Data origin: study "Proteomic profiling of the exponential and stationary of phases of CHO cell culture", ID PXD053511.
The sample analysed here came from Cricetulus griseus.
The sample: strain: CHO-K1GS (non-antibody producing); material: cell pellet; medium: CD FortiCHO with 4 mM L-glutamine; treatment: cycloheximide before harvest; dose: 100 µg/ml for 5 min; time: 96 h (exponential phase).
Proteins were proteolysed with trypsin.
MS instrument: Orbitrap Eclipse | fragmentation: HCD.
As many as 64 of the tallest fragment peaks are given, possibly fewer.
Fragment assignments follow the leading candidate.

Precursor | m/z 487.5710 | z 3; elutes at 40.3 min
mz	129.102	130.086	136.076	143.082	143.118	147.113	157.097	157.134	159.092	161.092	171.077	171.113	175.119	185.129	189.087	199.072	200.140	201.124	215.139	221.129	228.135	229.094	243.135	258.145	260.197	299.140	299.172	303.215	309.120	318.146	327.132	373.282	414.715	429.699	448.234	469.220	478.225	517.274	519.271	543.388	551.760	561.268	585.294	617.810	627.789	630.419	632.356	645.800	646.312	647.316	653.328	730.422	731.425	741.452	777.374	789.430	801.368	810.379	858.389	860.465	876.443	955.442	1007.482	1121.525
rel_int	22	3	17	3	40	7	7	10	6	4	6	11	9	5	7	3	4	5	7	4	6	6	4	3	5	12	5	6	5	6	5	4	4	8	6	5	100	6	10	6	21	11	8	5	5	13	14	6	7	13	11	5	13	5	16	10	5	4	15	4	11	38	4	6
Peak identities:
* 175.12 = y1
* 448.23 = y3
* 585.29 = y4
* 801.37 = y6
* 858.39 = y7
* 429.70 = y7²⁺
* 955.44 = y8
* 478.23 = y8²⁺
* 551.76 = y9²⁺
* 645.80 = y11²⁺
* 171.11 = b2
* 258.15 = b3
* 469.22 = y8-H2O²⁺
* 143.12 = a2
* 161.09 = internal ST-CO
* 171.08 = internal ST-H2O
* 189.09 = internal ST
* 201.12 = internal LS
What it could be:
- GLSTFPGSEHC[+57.0215]LR, 99%
Chemical formula: C62H97N19O20S
Error: +2.3 ppm
Bond coverage: 9 of 12
Probably co-isolated: GVAINMVTEEDKR/3 at m/z 487.92, with b2 157.10, b3 228.14, y2 303.22, y6 777.37, y7 876.44, y8 1007.48, y9 1121.53